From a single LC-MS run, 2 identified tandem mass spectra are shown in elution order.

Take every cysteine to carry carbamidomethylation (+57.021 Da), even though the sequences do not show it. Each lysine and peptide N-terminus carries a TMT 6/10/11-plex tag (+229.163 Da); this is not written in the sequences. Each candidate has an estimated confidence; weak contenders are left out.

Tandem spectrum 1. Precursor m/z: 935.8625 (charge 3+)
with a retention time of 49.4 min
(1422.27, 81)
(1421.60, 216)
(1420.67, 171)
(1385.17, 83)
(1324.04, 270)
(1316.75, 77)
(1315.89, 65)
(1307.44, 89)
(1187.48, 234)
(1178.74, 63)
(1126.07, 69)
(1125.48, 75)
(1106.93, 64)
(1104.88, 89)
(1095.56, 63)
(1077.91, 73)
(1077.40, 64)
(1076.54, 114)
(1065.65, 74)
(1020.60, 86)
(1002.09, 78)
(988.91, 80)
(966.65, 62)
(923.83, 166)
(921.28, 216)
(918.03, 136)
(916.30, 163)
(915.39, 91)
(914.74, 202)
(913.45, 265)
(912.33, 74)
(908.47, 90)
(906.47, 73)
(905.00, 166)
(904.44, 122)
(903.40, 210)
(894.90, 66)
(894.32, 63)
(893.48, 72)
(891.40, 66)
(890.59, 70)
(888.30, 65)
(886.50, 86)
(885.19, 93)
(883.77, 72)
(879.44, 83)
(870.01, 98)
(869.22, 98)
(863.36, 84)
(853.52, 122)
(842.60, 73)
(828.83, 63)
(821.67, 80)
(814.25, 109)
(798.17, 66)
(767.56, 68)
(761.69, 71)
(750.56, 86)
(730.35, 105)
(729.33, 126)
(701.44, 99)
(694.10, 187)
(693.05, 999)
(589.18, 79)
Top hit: TTPSIIAYTQDGETLVGQPAKR selected as M+1 - almost certain
Molecular formula: C118[13C]8H208N30[15N]2O39
Theoretical neutral mass: 2803.5486 Da
Cleavages seen: 10 of 21
Organism: Escherichia coli
Peaks accounted for:
- y11^2, 693.05
- b5, 729.33
- y12^2, 750.56
- y13^2, 814.25
- b7, 913.45
- b17^2, 988.91
- b8, 1076.54
- b8 iso1, 1077.40
- y18^2, 1095.56
- y20^2, 1187.48
- b21^2, 1315.89
- b11, 1420.67

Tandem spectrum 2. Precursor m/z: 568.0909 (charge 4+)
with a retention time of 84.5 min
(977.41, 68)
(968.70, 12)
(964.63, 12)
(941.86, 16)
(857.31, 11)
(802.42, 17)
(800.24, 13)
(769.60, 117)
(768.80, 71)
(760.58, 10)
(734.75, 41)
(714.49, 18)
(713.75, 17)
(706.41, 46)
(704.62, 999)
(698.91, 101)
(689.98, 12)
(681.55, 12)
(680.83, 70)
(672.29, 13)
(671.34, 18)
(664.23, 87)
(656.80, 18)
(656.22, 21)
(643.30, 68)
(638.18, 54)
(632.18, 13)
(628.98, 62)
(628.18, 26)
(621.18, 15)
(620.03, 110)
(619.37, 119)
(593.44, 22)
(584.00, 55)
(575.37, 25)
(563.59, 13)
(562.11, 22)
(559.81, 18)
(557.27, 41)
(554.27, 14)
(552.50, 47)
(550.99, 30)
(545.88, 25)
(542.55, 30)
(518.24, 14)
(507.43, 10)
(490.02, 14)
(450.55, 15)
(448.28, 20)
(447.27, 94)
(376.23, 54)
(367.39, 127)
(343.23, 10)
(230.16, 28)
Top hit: ITLNMGVGEAIADKK plus a sodium ion in place of a proton (+21.982 Da), site not determined - highly likely
Organism: Escherichia coli
Peaks accounted for:
- y2^2, 367.39
- y1, 376.23
- y6^2, 552.50
- b3, 557.27
- b9^2, 584.00
- y7^2, 628.18
- y10^2, 734.75
- b13^2, 768.80

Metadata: Sample species: Escherichia coli. Conditions of this sample: strain: DH5-alpha; material: cell lysate digest; medium: LB broth. Proteins were digested with trypsin. Tandem mass spectra were obtained on Orbitrap Fusion by means of CID fragmentation. MS2 resolution: low (0.5 m/z tolerance).